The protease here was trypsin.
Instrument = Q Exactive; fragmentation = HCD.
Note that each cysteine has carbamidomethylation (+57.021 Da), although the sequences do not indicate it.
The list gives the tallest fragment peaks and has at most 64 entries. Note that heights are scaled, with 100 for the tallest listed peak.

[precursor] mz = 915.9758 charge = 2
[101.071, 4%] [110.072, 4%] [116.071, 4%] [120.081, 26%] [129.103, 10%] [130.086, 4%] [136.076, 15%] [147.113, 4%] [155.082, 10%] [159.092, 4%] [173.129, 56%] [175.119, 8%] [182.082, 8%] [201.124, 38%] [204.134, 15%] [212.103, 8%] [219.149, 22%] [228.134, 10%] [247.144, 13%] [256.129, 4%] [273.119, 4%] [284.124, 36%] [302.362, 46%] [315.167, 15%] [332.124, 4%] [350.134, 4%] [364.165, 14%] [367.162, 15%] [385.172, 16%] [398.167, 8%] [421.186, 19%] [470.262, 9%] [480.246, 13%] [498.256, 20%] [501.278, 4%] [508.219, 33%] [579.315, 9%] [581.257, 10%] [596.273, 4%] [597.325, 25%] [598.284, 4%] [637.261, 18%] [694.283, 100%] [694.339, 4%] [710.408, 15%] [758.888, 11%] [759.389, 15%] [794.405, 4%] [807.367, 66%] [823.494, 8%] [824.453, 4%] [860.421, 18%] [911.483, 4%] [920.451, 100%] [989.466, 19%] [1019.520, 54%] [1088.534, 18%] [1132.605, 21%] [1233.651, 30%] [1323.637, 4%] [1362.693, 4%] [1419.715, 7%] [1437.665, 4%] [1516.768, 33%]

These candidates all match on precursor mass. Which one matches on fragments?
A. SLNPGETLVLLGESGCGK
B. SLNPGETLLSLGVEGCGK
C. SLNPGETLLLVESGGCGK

A: SLNPGETLVLLGESGCGK.

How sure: high, 90%
Labelled peaks: 129.10 = y1-H2O; 130.09 = y1-NH3; 147.11 = y1; 155.08 = int(PG); 173.13 = a2; 201.12 = b2; 204.13 = y2; 212.10 = int(NP); 228.13 = int(LN); 284.12 = int(PGE); 315.17 = b3; 364.17 = y3; 385.17 = int(PGET); 398.17 = int(NPGE); 421.19 = y4; 498.26 = int(PGETL); 508.22 = y5; 581.26 = b6-NH3; 597.33 = int(PGETLV); 598.28 = b6; 637.26 = y6; 694.28 = y7; 758.89 = y15(2+); 759.39 = y15(2+) iso1; 794.41 = b8-H2O; 807.37 = y8; 911.48 = b9; 920.45 = y9; 1019.52 = y10; 1132.61 = y11; 1233.65 = y12; 1362.69 = y13; 1419.72 = y14; 1516.77 = y15